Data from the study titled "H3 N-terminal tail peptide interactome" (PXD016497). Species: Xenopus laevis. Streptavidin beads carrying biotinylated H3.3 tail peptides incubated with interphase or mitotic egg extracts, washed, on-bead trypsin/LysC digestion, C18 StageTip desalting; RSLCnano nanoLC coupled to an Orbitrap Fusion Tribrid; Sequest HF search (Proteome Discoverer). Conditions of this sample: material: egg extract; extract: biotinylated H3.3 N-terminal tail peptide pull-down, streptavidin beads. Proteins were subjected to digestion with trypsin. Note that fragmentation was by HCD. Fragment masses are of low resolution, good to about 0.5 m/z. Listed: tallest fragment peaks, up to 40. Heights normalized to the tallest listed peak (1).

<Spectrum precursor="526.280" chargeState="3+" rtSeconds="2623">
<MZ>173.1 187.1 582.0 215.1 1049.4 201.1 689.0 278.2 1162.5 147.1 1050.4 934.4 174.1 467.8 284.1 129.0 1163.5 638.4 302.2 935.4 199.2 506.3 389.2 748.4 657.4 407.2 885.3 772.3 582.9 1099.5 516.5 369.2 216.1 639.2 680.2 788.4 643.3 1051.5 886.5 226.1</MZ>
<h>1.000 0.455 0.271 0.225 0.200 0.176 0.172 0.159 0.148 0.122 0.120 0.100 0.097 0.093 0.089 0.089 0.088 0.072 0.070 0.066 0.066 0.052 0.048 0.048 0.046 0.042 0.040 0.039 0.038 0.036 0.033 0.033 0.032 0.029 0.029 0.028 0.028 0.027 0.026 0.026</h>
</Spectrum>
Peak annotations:
147.1: y1
278.2: y2
407.2: y3
506.3: y4
748.4: y6
934.4: y8
467.8: y8^2+
1049.4: y9
1162.5: y10
582.0: y10^2+
638.4: y11^2+
689.0: y12^2+
201.1: b2
302.2: b3
643.3: b6
129.0: y1-H2O
389.2: y3-H2O
284.1: b3-H2O
173.1: a2
935.4: y8 isotope
1050.4: y9 isotope
1163.5: y10 isotope
Peptide: SLTLLDGENKVEMK - 99%
Formula: C67H117N17O24S | Calculated mass: 1575.8178 Da | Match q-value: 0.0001